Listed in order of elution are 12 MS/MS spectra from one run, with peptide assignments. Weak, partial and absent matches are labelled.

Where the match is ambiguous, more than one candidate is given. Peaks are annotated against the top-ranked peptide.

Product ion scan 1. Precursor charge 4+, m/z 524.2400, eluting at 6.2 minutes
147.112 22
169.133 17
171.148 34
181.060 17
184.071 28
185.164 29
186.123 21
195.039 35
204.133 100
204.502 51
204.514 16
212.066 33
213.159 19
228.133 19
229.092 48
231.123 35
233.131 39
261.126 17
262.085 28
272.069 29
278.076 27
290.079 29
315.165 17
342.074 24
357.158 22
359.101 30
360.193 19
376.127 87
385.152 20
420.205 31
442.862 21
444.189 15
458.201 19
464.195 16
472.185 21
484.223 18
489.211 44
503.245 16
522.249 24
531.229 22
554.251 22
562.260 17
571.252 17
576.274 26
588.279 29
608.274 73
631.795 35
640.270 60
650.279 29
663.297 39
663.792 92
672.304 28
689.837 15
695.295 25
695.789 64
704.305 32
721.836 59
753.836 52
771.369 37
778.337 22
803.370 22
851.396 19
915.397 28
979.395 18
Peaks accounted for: y1 +K (147.11), y2 +G (204.13), y4 +SE (420.21), y8 (979.40), y9²⁺ +K (554.25), y11²⁺ +GD (640.27), y12²⁺ +Q (704.31), y13²⁺ +V (753.84), y14²⁺ +V (803.37), b2 +NN (229.09), b3 +M[Oxidation] (376.13), b4 +I (489.21), b5 +V (588.28), y2-H2O (186.12), y3-H2O (315.17), y12-H2O²⁺ (695.30), y12-NH3²⁺ (695.79), y15-NH3²⁺ (851.40), b2-NH3 (212.07), b3-NH3 (359.10), b4-NH3 (472.19), b5-NH3 (571.25), internal M[Oxidation]IV (360.19)
Putative peptide: NNM[Oxidation]IVVQGDKHQM[Dioxidation]MSEGK
Chance of being right: 55%
Other possibilities: NNM[Oxidation]IVVQGDKHQMM[Dioxidation]SEGK (confidence 35%)
The site of the modification is ambiguous.
Source protein: Titin (Ttn, A2ASS6)
Protein positions: 14736-14753
Observed mass: 2092.931 Da

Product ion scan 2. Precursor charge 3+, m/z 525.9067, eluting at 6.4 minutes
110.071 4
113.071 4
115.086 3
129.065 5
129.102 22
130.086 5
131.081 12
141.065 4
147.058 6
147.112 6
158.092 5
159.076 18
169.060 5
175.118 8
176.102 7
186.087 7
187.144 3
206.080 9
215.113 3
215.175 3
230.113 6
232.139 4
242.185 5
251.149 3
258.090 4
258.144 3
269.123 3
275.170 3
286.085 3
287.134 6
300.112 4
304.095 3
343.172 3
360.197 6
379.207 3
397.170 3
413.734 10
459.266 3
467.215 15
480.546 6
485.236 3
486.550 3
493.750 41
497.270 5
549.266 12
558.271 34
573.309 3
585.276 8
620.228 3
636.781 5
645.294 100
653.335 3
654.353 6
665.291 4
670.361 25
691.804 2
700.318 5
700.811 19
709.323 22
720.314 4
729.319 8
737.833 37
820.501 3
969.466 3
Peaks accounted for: y1 +R (175.12), y2 +G (232.14), y3 +Q (360.20), y4 +V (459.27), y5 +N (573.31), y6 +P (670.36), y7²⁺ +R (413.73), y8²⁺ +C[Carbamidomethyl] (493.75), y9²⁺ +E (558.27), y10²⁺ +C[Propionamide] (645.29), y11²⁺ +Q (709.32), y12²⁺ +G (737.83), b2 +TG (159.08), b3 +Q (287.13), y1-NH3 (158.09), y2-NH3 (215.11), y3-NH3 (343.17), y6-NH3 (653.34), y8-NH3 (969.47), y8-NH3²⁺ (485.24), y9-H2O²⁺ (549.27), y10-NH3²⁺ (636.78), y11-H2O²⁺ (700.32), y11-NH3²⁺ (700.81), y12-NH3²⁺ (729.32), b2-H2O (141.07), b3-H2O (269.12), a2 (131.08), internal GQ (186.09), internal C[Propionamide]E-H2O (286.09), internal C[Propionamide]E (304.10), internal C[Propionamide]EC[Carbamidomethyl]R (620.23)
Putative peptide: TGQC[Propionamide]EC[Carbamidomethyl]RPNVQGR
Chance of being right: 90%
Cleavages seen: 12 of 12
Source protein: Laminin subunit alpha-2 (Lama2, Q60675)
Protein positions: 930-942
Observed mass: 1574.698 Da
Order not fixed by the main ion series: none

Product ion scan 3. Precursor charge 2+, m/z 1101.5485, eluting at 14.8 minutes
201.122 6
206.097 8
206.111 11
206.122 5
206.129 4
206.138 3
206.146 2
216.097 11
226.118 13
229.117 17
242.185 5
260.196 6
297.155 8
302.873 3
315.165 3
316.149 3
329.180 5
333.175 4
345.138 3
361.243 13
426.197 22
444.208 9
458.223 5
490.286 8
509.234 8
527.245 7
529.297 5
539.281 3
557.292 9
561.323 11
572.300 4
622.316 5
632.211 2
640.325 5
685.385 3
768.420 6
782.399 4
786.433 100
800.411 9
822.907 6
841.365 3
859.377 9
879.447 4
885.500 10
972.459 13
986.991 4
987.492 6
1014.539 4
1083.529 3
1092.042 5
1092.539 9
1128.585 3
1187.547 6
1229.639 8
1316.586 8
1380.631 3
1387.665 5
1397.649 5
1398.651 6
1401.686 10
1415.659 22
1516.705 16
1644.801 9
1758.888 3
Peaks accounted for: y2 +LK (260.20), y3 +T (361.24), y4 +E (490.29), y5 +A (561.32), y7 +PQ (786.43), y8 +V (885.50), y9 +E (1014.54), y10 +N (1128.59), y11 +T (1229.64), y13 +GD (1401.69), y14 +D (1516.71), y15 +K (1644.80), y15²⁺ (822.91), y16²⁺ +L (879.45), y18²⁺ +SQ (986.99), b2 +VE (229.12), b3 +S (316.15), b4 +Q (444.21), b5 +L (557.29), b6 +K (685.39), b7 +D (800.41), b9 +GD (972.46), b11 +TN (1187.55), b12 +E (1316.59), b13 +V (1415.66), y2-H2O (242.19), y7-H2O (768.42), b4-H2O (426.20), b5-H2O (539.28), b7-H2O (782.40), b13-H2O (1397.65), a2 (201.12), a5 (529.30), a13 (1387.67), precursor-H2O²⁺ (1092.04), precursor-NH3²⁺ (1092.54), internal SQ (216.10), internal PQ (226.12), internal PQA (297.16), internal SQL (329.18), internal ESQ (345.14), internal ESQL (458.22), internal PQAET (527.25), internal PQAETL (640.33), y18²⁺ M+1 (987.49), b13-H2O M+1 (1398.65)
Putative peptide: VESQLKDGDTNEVPQAETLK at M+1
Chance of being right: 99%
Cleavages seen: 15 of 19
Source protein: Titin (Ttn, A2ASS6)
Protein positions: 4204-4223
Observed mass: 2201.082 Da (M+1 peak)
Order not fixed by the main ion series: V1-E2, G8-D9, P14-Q15, L19-K20

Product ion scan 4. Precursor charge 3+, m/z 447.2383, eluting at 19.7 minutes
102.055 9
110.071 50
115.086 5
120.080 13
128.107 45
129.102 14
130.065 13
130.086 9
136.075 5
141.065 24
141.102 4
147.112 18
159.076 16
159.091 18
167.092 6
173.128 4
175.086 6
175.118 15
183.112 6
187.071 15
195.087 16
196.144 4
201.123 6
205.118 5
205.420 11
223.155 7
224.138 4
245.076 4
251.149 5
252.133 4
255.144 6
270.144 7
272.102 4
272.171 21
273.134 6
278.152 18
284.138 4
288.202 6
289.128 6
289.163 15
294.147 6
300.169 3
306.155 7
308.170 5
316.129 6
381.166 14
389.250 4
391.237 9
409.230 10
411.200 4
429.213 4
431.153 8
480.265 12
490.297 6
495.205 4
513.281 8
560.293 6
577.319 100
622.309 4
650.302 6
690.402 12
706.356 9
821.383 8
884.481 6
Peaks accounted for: y1 +R (175.12), y2 +P (272.17), y3 +H (409.23), y3²⁺ (205.12), y4 +A (480.27), y5 +P (577.32), y5²⁺ (289.16), y6 +I (690.40), y8 +GH (884.48), b2 +[Acetyl]-LN (270.14), b5 +WGH (650.30), y2-NH3 (255.14), y5-NH3 (560.29), b2-H2O (252.13), a1 (128.11), a5 (622.31), internal GH-CO (167.09), internal GH (195.09), internal HI-CO (223.16), internal HI (251.15), internal PAH (306.16), internal GHI (308.17), internal WGH (381.17), internal NWGH (495.21), H immonium (110.07), W immonium (159.09)
Putative peptide: [Acetyl]-LNWGHIPAHPR
Chance of being right: 90%
Cleavages seen: 8 of 10
Source protein: Basement membrane-specific heparan sulfate proteoglycan core protein (Hspg2, Q05793)
Protein positions: 442-452
Observed mass: 1338.693 Da
Order not fixed by the main ion series: L1-N2, G4-H5

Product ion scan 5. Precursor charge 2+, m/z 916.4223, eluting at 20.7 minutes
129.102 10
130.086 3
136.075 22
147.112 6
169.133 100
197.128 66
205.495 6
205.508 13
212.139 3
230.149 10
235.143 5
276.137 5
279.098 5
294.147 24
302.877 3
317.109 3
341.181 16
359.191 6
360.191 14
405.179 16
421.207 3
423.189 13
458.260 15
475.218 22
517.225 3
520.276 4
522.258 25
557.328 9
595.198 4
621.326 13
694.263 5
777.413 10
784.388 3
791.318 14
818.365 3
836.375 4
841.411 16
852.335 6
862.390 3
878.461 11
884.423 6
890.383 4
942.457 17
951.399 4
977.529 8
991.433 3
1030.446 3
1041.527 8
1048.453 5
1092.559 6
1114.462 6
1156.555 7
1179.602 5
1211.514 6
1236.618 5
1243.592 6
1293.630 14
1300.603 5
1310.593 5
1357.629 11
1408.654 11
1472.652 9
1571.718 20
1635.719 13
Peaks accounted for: y1 +K (147.11), y2 +M[Oxidation] (294.15), y3 +E (423.19), y4 +V (522.26), y5 +V (621.33), y6 +Y (784.39), y7 +G (841.41), y8 +T (942.46), y9 +V (1041.53), y10 +D (1156.56), y11 +S (1243.59), y12 +G (1300.60), y13 +G (1357.63), y14 +D (1472.65), y15 +Y (1635.72), y15²⁺ (818.37), b2 +PV (197.13), b3 +Y (360.19), b4 +D (475.22), b8 (791.32), b9 +V (890.38), b10 +T (991.43), b11 +G (1048.45), b12 +Y (1211.51), b13 +V (1310.59), y1-H2O (129.10), y1-NH3 (130.09), y2-CH4SO (230.15), y2-H2O (276.14), y3-CH4SO (359.19), y3-H2O (405.18), y4-CH4SO (458.26), y5-CH4SO (557.33), y7-CH4SO (777.41), y8-CH4SO (878.46), y9-CH4SO (977.53), y10-CH4SO (1092.56), y13-CH4SO (1293.63), y14-CH4SO (1408.65), y15-CH4SO (1571.72), b11-H2O (1030.45), a2 (169.13), a9 (862.39), precursor-CH4SO²⁺ (884.42), internal YD (279.10), internal DGGS (317.11), internal VTGY (421.21), Y immonium (136.08)
Putative peptide: PVYDGGSDVTGYVVEM[Oxidation]K
Chance of being right: 99%
Cleavages seen: 15 of 16
Source protein: Titin (Ttn, A2ASS6)
Protein positions: 28979-28995
Observed mass: 1830.830 Da
Order not fixed by the main ion series: P1-V2

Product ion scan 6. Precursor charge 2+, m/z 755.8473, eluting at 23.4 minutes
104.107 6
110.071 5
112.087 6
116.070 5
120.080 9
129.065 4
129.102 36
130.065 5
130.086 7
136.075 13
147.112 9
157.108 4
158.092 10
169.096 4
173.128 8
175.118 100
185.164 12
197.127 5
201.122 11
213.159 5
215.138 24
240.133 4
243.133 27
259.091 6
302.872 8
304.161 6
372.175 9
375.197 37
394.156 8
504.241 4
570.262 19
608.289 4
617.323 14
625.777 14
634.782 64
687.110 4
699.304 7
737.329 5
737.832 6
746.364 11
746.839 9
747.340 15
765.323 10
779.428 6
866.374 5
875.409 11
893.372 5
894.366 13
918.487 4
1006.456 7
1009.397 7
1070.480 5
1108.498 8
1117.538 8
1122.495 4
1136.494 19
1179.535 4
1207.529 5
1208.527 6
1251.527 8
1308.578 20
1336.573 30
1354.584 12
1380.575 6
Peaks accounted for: -
Putative peptide: no peptide assigned
Observed mass: 1509.680 Da

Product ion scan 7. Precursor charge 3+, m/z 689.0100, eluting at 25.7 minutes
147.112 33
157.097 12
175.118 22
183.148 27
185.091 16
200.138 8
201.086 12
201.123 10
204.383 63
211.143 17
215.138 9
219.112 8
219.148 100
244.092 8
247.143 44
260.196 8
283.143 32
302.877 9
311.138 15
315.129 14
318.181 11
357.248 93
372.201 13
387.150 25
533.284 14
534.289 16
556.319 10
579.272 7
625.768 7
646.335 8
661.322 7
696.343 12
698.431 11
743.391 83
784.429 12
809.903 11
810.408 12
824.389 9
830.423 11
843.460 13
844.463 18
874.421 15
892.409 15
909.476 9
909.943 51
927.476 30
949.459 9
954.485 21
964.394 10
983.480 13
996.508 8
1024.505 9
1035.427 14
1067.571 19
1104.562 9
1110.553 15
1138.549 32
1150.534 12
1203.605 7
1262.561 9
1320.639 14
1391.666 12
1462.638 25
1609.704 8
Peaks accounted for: -
Putative peptide: no reliable match
Observed mass: 2064.008 Da

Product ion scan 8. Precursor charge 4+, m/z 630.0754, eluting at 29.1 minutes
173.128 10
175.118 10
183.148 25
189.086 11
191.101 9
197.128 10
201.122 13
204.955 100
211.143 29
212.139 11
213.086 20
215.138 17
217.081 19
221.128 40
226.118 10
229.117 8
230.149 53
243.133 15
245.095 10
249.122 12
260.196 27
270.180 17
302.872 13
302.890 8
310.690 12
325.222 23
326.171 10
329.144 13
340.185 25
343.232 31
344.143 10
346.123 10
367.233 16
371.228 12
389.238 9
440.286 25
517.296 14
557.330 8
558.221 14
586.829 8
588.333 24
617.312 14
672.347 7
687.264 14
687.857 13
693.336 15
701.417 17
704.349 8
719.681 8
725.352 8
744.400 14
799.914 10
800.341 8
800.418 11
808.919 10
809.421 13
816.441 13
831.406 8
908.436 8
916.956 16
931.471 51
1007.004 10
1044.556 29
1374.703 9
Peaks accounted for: y2 +IK (260.20), y3 +E (389.24), y4 +Q (517.30), y5 +A (588.33), y6 +L (701.42), y7 +D (816.44), y8 +D (931.47), y9 +I (1044.56), y10²⁺ +K (586.83), y12 +SD (1374.70), y12²⁺ (687.86), y13²⁺ +L (744.40), y14²⁺ +E (808.92), y16²⁺ +SE (916.96), y19³⁺ +PPM[Oxidation] (725.35), b2 +TK (230.15), b3 +L (343.23), b4 +P (440.29), b16²⁺ (908.44), y3-H2O (371.23), y14-H2O²⁺ (799.91), b2-H2O (212.14), b3-H2O (325.22), internal LS-CO (173.13), internal LP-CO (183.15), internal SE-CO (189.09), internal LS (201.12), internal LP (211.14), internal EL-CO (215.14), internal SE (217.08), internal ID (229.12), internal EL (243.13), internal PM[Oxidation] (245.10), internal AQE (329.14), internal IDD (344.14), internal SEE (346.12), internal PPM[Oxidation]SE (558.22), internal PPM[Oxidation]SEE (687.26), y14-H2O²⁺ M+1 (800.42), y14²⁺ M+1 (809.42)
Putative peptide: TKLPPM[Oxidation]SEELSDKIDDLAQEIK at M+1
Chance of being right: 85%
Other possibilities: TKLPP[Oxidation]MSEELSDKIDDLAQEIK at M+1 (confidence 10%)
The site of the modification is ambiguous.
Cleavages seen: 16 of 21
Source protein: Laminin subunit alpha-2 (Lama2, Q60675)
Protein positions: 1857-1878
Observed mass: 2516.272 Da (M+1 peak)
Order not fixed by the main ion series: T1-K2, P5-M6, S7-E8, S11-D12, I21-K22

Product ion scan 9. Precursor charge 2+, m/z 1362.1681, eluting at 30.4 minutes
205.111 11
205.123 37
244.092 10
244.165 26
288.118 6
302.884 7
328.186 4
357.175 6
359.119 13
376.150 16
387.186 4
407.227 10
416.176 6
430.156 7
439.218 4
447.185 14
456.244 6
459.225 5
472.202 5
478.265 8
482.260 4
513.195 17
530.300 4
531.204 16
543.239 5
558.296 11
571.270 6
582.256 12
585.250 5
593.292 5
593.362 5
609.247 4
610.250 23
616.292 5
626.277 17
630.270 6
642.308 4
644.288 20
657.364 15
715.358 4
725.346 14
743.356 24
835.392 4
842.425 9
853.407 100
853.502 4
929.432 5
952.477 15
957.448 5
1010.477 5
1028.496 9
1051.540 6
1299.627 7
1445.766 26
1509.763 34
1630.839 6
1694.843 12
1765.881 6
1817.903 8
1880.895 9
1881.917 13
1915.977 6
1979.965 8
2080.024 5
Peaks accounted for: y2 +PK (244.17), y3 +Y (407.23), y4 +A (478.27), y5 +D (593.29), y7 +PY (853.41), y8 +V (952.48), y9 +V (1051.54), y11 +TM[Oxidation] (1299.63), y13 +PL (1509.76), y15 +GQ (1694.84), y16 +A (1765.88), y17 +D (1880.90), y18 +V (1979.97), b3 +TAD (288.12), b4 +Q (416.18), b5 +D (531.20), b6 +L (644.29), b7 +V (743.36), b8 +V (842.43), b9 +D (957.45), b10 +A (1028.50), y7-H2O (835.39), y13-CH4SO (1445.77), y15-CH4SO (1630.84), y18-CH4SO (1915.98), b5-H2O (513.20), b6-H2O (626.28), b7-H2O (725.35), b10-H2O (1010.48), a6 (616.29), a7 (715.36), internal DQ (244.09), internal DLV (328.19), internal QDL (357.18), internal DQD (359.12), internal PYD (376.15), internal ADQD (430.16), internal PYDA (447.19), internal QDLV (456.24), internal PLTM[Oxidation] (459.23), internal DQDL (472.20), internal PLTM[Oxidation]V (558.30), internal PYDAY (610.25), internal PLTM[Oxidation]VV (657.36)
Putative peptide: TADQDLVVDAGQPLTM[Oxidation]VVPYDAYPK at M+1
Chance of being right: 98%
Cleavages seen: 17 of 24
Source protein: Titin (Ttn, A2ASS6)
Protein positions: 14793-14817
Observed mass: 2722.322 Da (M+1 peak)
Order not fixed by the main ion series: T1-D3, G11-Q12, P13-L14, T15-M16, P19-Y20, P24-K25

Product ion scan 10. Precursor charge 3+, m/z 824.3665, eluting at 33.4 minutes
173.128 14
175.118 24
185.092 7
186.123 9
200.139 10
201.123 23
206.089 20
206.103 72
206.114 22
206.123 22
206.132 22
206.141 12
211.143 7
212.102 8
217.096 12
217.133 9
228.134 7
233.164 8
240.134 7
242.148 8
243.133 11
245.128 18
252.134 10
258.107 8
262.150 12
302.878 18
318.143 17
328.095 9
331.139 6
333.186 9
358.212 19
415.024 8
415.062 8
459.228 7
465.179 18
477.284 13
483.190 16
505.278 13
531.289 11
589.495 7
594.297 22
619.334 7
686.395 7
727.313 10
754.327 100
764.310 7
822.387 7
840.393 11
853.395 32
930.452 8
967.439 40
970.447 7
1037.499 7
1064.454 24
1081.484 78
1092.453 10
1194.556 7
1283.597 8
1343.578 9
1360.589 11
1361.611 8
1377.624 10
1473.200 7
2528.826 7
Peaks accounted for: -
Putative peptide: none found
Observed mass: 2470.078 Da

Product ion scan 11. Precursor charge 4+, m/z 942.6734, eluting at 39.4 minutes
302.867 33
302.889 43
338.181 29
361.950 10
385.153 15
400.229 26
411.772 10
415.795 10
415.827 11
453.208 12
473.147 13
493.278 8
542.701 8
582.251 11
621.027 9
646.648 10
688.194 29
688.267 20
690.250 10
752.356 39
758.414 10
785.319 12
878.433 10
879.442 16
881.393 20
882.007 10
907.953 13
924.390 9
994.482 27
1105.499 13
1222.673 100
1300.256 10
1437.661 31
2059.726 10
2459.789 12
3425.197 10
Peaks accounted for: y2 +YR (338.18), y3 +D (453.21), y4 +E (582.25), y6 +GL (752.36), y7 +E (881.39), y8 +L (994.48), y12 (1437.66), b7 (785.32)
Putative peptide: GLPNDC[Carbamidomethyl]QPC[Carbamidomethyl]AC[Carbamidomethyl]PLISPSNNFSPSC[Carbamidomethyl]VLEGLEDYR at M+1
Chance of being right: 85%
Cleavages seen: 8 of 32
Source protein: Laminin subunit alpha-2 (Lama2, Q60675)
Protein positions: 1457-1489
Observed mass: 3766.664 Da (M+1 peak)
Order not fixed by the main ion series: G1-Q7, P8-S21, P22-V25, G28-L29, Y32-R33

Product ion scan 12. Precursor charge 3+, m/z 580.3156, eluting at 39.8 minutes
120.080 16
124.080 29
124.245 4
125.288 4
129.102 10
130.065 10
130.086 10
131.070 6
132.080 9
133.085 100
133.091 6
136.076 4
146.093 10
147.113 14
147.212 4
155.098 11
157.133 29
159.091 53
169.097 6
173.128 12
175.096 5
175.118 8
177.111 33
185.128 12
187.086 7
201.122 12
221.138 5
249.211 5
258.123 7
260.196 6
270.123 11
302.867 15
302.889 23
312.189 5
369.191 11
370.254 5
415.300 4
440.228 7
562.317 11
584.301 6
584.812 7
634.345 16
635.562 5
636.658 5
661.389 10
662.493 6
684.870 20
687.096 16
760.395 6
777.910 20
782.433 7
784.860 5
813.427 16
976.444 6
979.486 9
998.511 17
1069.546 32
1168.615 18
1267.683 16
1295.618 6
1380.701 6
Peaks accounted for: y1 +K (147.11), y2 +L (260.20), y5 +TNS (562.32), y6 +V (661.39), y9 +SE[Cation:Na]V (998.51), y10 +A (1069.55), y11 +V (1168.62), y11²⁺ (584.81), y12 +V (1267.68), y12²⁺ (634.35), y13²⁺ +T (684.87), y14²⁺ +W (777.91), y15²⁺ +A (813.43), b2 +LA (185.13), b9 (979.49), y1-H2O (129.10), y1-NH3 (130.09), a2 (157.13), W immonium (159.09)
Putative peptide: LAWTVVASEVVTNSLK with a sodium ion in place of a proton (+21.982 Da) (unlocalised)
Chance of being right: 90%
Source protein: Titin (Ttn, A2ASS6)
Protein positions: 25553-25568
Observed mass: 1737.925 Da

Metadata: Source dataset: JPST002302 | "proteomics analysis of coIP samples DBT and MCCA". organism=Mus musculus. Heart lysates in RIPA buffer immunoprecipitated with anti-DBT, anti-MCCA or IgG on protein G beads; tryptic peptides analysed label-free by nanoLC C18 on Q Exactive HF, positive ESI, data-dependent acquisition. Recorded for this sample: genotype: wild type; treatment: anti-MCCA antibody pull-down. Digest: trypsin. How were the ions fragmented? By HCD.